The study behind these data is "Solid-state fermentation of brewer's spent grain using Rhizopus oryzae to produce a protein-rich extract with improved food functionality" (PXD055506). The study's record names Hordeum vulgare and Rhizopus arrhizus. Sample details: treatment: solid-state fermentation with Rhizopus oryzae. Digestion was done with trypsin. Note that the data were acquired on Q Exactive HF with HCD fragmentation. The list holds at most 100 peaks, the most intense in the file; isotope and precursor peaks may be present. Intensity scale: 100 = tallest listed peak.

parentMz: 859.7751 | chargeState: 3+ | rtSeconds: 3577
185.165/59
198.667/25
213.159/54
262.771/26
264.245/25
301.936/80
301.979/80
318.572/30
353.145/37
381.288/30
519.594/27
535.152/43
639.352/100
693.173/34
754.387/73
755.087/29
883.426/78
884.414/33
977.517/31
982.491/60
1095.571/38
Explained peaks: y5 = 639.352 | y6 = 754.387 | y7 = 883.426 | y8 = 982.491 | y9 = 1095.571 | b2 = 213.159 | a2 = 185.165
Assignment: VLVDEENVTLPDGTLVEN[Deamidated]GLFFR, 90%
Elemental formula: C116H181N27O39
Precursor mass error: +1.0 ppm
Cleavages seen: 6 of 22
From protein: NAD-specific glutamate dehydrogenase (G6F51_009878, A0A9P6Y3G0)
Taxon: Rhizopus oryzae